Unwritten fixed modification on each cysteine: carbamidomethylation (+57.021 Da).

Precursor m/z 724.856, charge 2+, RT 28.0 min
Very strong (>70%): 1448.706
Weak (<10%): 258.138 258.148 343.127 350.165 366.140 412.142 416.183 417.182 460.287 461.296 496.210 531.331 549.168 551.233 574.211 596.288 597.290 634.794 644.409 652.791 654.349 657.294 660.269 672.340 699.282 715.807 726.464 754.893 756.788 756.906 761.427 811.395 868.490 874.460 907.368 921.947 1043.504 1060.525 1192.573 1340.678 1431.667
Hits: {"KEMGEDDIAAITR": "90%"}
PTMs: none
Elemental formula: C59H101N17O23S
Calculated mass: 1447.6977 Da
Protein match: site-specific DNA-methyltransferase (adenine-specific) (CCNA_00656, A0A0H3C6A9)
Location: 430-442
Taxon: Caulobacter vibrioides
Observed mass: 1447.697 Da
Interpreted peaks:
m/z 460.287: y4+
m/z 531.331: y5+
m/z 644.409: y6+
m/z 874.460: y8+
m/z 1060.525: y10+
m/z 596.288: y11++
m/z 258.148: b2+
m/z 1043.504: y10-NH3+
m/z 1448.706: parent+

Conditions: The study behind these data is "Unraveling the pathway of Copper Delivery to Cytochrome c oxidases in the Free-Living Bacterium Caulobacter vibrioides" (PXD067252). In terms of species, the sample is from Caulobacter vibrioides NA1000. The sample: strain: NA1000; material: whole cells. Enzyme: trypsin. Run on timsTOF Pro.